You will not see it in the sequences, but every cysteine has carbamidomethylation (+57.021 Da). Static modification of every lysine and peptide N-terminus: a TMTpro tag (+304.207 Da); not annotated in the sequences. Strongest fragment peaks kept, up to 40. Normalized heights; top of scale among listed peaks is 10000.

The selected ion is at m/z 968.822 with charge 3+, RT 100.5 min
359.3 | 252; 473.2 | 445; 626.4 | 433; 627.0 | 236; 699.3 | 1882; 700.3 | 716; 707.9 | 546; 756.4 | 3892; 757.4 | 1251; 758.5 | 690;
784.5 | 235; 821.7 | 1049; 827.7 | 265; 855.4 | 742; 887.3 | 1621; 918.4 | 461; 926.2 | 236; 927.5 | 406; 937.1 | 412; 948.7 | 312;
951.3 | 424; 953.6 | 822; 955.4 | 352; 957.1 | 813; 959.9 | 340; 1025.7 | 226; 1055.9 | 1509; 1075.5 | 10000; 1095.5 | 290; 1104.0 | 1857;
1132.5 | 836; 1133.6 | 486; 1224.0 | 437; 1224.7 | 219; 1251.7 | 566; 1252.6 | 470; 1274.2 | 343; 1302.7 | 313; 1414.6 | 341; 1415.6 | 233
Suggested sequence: LYQAM(ox)QPVYTSGIYNVGPENPSR, very strong, 99%
Chemical formula: C123[13C]7H199N31[15N]2O40S; Monoisotopic mass: 2903.4448 Da; Cleavages seen: 10 of 22; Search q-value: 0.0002; Protein match: Tensin-3 (TNS3, Q68CZ2); Protein's organism: Homo sapiens
Fragment annotation: y3 at 359.3, y4 at 473.2, y6 at 699.3, y6 isotope at 700.3, y7 at 756.4, y7 isotope at 757.4, b12-18^2 at 821.7, y15^2 at 827.7, y8 at 855.4, b13^2 at 887.3, b5 at 927.5, b15^2 at 1025.7, b16^2 at 1075.5, b17^2 at 1104.0, y10 at 1132.5, y10 isotope at 1133.6, b8 at 1251.7, b8 isotope at 1252.6, y12 at 1302.7, b9 at 1414.6, b9 isotope at 1415.6

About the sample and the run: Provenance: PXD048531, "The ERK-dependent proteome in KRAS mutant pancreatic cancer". Source species: Homo sapiens. Sample conditions: material: cultured cells; health: pancreatic ductal adenocarcinoma (KRAS mutant); extract: total peptides (global proteome); multiplexed conditions: SCH772984 1 uM vs vehicle (DMSO), 1 h and 24 h; fraction: 16. Proteolysis: trypsin. Recorded with CID fragmentation (instrument: Orbitrap Fusion Lumos). Fragment m/z values are accurate only to about 0.5.